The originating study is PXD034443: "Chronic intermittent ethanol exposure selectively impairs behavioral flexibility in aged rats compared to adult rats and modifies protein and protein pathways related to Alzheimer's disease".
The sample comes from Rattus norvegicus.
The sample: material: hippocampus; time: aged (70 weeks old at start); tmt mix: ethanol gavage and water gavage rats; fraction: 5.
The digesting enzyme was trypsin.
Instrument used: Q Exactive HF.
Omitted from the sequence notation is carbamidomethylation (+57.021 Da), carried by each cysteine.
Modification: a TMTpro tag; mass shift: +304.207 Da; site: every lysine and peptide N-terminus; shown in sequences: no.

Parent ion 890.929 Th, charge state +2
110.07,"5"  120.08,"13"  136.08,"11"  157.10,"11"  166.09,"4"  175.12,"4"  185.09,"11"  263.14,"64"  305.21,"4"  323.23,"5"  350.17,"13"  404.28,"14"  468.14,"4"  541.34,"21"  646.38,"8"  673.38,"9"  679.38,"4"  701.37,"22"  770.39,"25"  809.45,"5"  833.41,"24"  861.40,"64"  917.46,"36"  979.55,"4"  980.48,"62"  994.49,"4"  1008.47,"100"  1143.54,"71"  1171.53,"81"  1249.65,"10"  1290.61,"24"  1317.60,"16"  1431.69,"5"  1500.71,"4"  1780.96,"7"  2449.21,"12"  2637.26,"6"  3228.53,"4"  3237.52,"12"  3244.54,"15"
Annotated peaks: y1 = 166.09 | y2 = 263.14 | y3 = 350.17 | b1 = 404.28 | b2 = 541.34 | b3 = 701.37 | b4 = 861.40 | b5 = 1008.47 | b6 = 1171.53 | b8 = 1431.69 | b9-H2O = 1500.71 | a3 = 673.38 | a4 = 833.41 | a5 = 980.48 | a6 = 1143.54 | internal-SP-CO = 157.10 | internal-SP = 185.09 | internal-CCF = 468.14 | H immonium = 110.07 | F immonium = 120.08 | Y immonium = 136.08 | whole tag = 305.21
Suggested sequence: VHCCFYFISPF
Match confidence: very high
Modified residues: only the fixed ones
Chemical formula: C79[13C]7H118N16[15N]2O19S2
Calculated mass: 1779.8438 Da
Observed mass: 1779.843 Da
Termini: one end was not made by the enzyme
Order taken from the database: F7-I8